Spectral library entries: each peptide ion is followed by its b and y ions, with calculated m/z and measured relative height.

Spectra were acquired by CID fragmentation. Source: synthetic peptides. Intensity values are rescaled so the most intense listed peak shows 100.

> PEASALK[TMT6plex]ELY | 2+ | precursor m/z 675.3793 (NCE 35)
(227.103, 6) b2
(295.165, 1) y2
(298.140, 12) b3
(385.172, 3) b4
(456.209, 5) b5
(463.779, 17) b7^2
(483.297, 1) y6^2
(528.300, 47) b8^2
(562.332, 7) y8^2
(569.293, 9) b6
(584.842, 100) b9^2
(781.466, 18) y4
(894.550, 12) y5
(926.551, 8) b7
(965.587, 5) y6
(1052.619, 6) y7
(1055.593, 3) b8
(1123.656, 9) y8

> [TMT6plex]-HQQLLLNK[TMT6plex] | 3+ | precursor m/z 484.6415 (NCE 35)
(248.147, 4) b2^2
(302.205, 4) y3^2
(312.177, 13) b3^2
(358.747, 2) y4^2
(367.229, 2) b1
(368.719, 61) b4^2
(376.276, 9) y1
(415.289, 1) y5^2
(425.261, 100) b5^2
(490.319, 19) y2
(538.824, 9) b7^2
(543.348, 2) y7^2
(603.403, 30) y3
(623.346, 2) b3
(716.487, 8) y4
(736.430, 2) b4
(849.514, 3) b5

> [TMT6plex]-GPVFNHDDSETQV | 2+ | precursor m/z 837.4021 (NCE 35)
(246.145, 1) y2
(347.193, 3) y3
(441.245, 2) b6^2
(498.759, 9) b7^2
(556.272, 18) b8^2
(563.267, 2) y5
(596.249, 1) y10^2
(599.788, 12) b9^2
(630.381, 11) b4
(664.309, 47) b10^2
(678.294, 4) y6
(694.310, 1) y12^2
(714.833, 54) b11^2
(744.424, 19) b5
(778.863, 100) b12^2
(793.321, 9) y7
(881.483, 11) b6
(930.380, 7) y8
(996.510, 17) b7
(1044.423, 4) y9
(1111.537, 16) b8
(1198.569, 8) b9
(1327.612, 14) b10
(1428.659, 5) b11

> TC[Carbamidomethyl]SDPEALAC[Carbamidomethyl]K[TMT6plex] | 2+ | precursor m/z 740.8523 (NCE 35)
(262.086, 11) b2
(349.118, 3) b3
(376.276, 24) y1
(464.145, 30) b4
(509.284, 28) y7^2
(536.306, 59) y2
(561.197, 2) b5
(566.797, 1) y8^2
(607.344, 100) y3
(610.313, 7) y9^2
(690.240, 17) b6
(720.428, 46) y4
(761.277, 24) b7
(791.465, 22) y5
(874.361, 47) b8
(920.507, 4) y6
(945.398, 25) b9
(1017.560, 79) y7
(1105.429, 12) b10
(1132.587, 9) y8
(1219.619, 21) y9

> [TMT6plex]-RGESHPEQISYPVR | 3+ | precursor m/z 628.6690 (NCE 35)
(286.671, 10) b3^2
(371.240, 20) y3
(398.717, 30) b5^2
(443.293, 10) b2
(511.764, 50) b7^2
(534.303, 20) y4
(544.790, 60) y9^2
(572.335, 30) b3
(575.794, 60) b8^2
(621.336, 40) y5
(656.836, 10) y11^2
(675.852, 10) b10^2
(734.420, 100) y6
(757.383, 20) b11^2
(796.426, 100) b5
(805.910, 20) b12^2
(855.444, 30) b13^2
(862.478, 60) y7
(991.521, 10) y8
(1088.573, 30) y9

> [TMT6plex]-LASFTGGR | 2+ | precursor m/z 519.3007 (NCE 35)
(175.119, 13) y1
(232.140, 2) y2
(289.162, 5) y3
(312.659, 2) y6^2
(343.254, 42) b1
(390.210, 8) y4
(414.291, 29) b2
(501.323, 52) b3
(537.278, 11) y5
(624.310, 33) y6
(648.392, 40) b4
(695.347, 100) y7
(749.440, 43) b5
(806.461, 23) b6
(863.482, 45) b7

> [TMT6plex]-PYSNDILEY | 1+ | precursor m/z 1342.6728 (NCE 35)
(490.286, 6) b2
(577.318, 5) b3
(691.361, 8) b4
(806.388, 100) b5
(919.472, 49) b6
(1032.556, 53) b7
(1161.599, 93) b8

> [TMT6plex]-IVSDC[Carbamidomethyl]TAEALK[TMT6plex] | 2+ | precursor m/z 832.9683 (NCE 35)
(343.254, 40) b1
(376.276, 43) y1
(442.323, 30) b2
(489.360, 24) y2
(529.355, 12) b3
(560.397, 49) y3
(644.382, 100) b4
(661.845, 1) y10^2
(689.440, 20) y4
(760.477, 22) y5
(804.412, 16) b5
(861.524, 19) y6
(905.460, 14) b6
(976.497, 14) b7
(1021.555, 85) y7
(1105.540, 39) b8
(1136.582, 16) y8
(1176.577, 27) b9
(1223.614, 48) y9
(1289.661, 22) b10
(1322.682, 48) y10

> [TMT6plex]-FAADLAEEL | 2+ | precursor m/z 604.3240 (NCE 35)
(261.145, 20) y2
(377.239, 7) b1
(390.187, 17) y3
(448.276, 13) b2
(461.224, 13) y4
(519.313, 17) b3
(574.308, 10) y5
(634.340, 10) b4
(689.335, 7) y6
(747.424, 50) b5
(818.461, 97) b6
(947.504, 100) b7
(1076.546, 20) b8

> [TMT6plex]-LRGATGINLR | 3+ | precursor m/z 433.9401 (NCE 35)
(175.119, 18) y1
(250.181, 9) b2^2
(278.692, 2) b3^2
(288.203, 5) y2
(314.211, 2) b4^2
(337.203, 2) y6^2
(343.254, 15) b1
(364.734, 4) b5^2
(372.722, 1) y7^2
(393.245, 10) b6^2
(401.233, 2) y8^2
(402.246, 23) y3
(449.787, 18) b7^2
(479.283, 1) y9^2
(499.355, 1) b2
(506.809, 100) b8^2
(515.330, 9) y4
(556.377, 2) b3
(563.351, 34) b9^2
(572.352, 68) y5
(673.399, 7) y6
(744.436, 2) y7
(785.483, 2) b6
(801.458, 4) y8
(898.567, 1) b7
(1012.610, 3) b8

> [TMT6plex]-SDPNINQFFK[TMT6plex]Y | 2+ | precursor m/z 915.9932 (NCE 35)
(529.282, 9) b3
(539.339, 20) y2
(643.325, 4) b4
(686.407, 20) y3
(756.409, 13) b5
(757.896, 2) y10^2
(825.456, 100) b10^2
(833.476, 20) y4
(870.452, 13) b6
(961.534, 9) y5
(998.510, 13) b7
(1075.577, 24) y6
(1145.579, 13) b8
(1188.661, 4) y7
(1292.647, 13) b9

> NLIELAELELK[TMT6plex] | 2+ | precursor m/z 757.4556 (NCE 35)
(228.134, 1) b2
(341.218, 7) b3
(376.276, 100) y1
(470.261, 6) b4
(489.360, 70) y2
(522.829, 2) y7^2
(583.345, 7) b5
(587.350, 4) y8^2
(618.402, 45) y3
(643.892, 4) y9^2
(654.382, 12) b6
(700.434, 11) y10^2
(731.486, 33) y4
(783.425, 12) b7
(860.529, 15) y5
(896.509, 28) b8
(931.566, 15) y6
(1025.551, 44) b9
(1044.650, 8) y7
(1138.635, 39) b10
(1173.693, 7) y8
(1286.777, 2) y9

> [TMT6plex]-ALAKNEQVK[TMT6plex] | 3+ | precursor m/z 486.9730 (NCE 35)
(188.642, 1) y1^2
(238.176, 1) y2^2
(301.207, 9) b1
(302.205, 3) y3^2
(307.215, 4) b4^2
(364.237, 13) b5^2
(366.726, 4) y4^2
(376.276, 90) y1
(414.291, 54) b2
(423.748, 7) y5^2
(428.758, 30) b6^2
(475.344, 100) y2
(492.787, 2) b7^2
(523.314, 3) y7^2
(542.322, 22) b8^2
(579.856, 4) y8^2
(603.403, 45) y3
(613.423, 33) b4
(727.466, 5) b5
(732.445, 17) y4
(846.488, 3) y5
(856.509, 3) b6